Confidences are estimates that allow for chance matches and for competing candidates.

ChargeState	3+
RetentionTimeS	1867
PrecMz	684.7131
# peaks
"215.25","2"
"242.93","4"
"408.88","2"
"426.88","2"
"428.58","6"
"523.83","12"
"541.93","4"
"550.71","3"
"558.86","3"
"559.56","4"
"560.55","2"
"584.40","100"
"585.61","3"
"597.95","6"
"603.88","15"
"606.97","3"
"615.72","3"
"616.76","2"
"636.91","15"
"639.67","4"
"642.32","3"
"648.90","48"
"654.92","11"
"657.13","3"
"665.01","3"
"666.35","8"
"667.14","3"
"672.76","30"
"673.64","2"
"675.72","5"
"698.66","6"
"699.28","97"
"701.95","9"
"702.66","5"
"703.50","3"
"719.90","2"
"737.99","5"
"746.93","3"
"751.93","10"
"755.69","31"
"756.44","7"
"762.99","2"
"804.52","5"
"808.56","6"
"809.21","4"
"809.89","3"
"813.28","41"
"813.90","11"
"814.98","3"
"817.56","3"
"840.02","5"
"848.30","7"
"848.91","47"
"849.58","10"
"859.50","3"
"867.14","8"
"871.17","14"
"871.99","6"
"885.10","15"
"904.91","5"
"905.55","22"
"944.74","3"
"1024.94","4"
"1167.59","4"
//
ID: ELIADLTEPGQQAVVAKGGR [probable]
Modifications: none
Molecular formula: C88H150N26O30
Calculated mass: 2051.1011 Da
Precursor mass error: +8.0 ppm
Explained intensity: 65%
Bond coverage: 6 of 19
Protein: GTPase Obg (obg, A0A2T5IKC8)
Residues: 104-123
Measured neutral mass: 2051.117 Da
Residues the ladder does not order: E1-L2, E8-R20
Peak identities:
- y_13^2+, 648.90
- y_14^2+, 699.28
- y_15^2+, 755.69
- y_16^2+, 813.28
- y_17^2+, 848.91
- y_18^2+, 905.55
- y_18^3+, 603.88
- b_2, 242.93
- b_4, 426.88
- b_5, 541.93
- b_6, 654.92
- b_4-18, 408.88
- b_5-18, 523.83
- b_6-18, 636.91
- b_7-18, 737.99
- y_12^2+ or b_11^2+, 584.40
- b_8 or y_9, 885.10

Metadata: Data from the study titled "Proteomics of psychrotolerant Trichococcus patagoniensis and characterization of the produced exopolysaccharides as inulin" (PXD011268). The specimen is from Trichococcus patagoniensis. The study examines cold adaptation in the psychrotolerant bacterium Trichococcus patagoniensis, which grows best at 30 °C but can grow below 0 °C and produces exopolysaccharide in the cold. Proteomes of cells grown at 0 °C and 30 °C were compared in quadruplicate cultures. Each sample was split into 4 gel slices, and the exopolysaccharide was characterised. Sample details: strain: DSM 18806T; material: cells; treatment: growth at 0 °C; extract: French press lysate, in-gel tryptic digest; fraction: gel slice b. Protein cleavage by trypsin. Data were collected with CID fragmentation on LTQ Orbitrap. Low-resolution MS/MS; allow 0.5 m/z on fragment masses.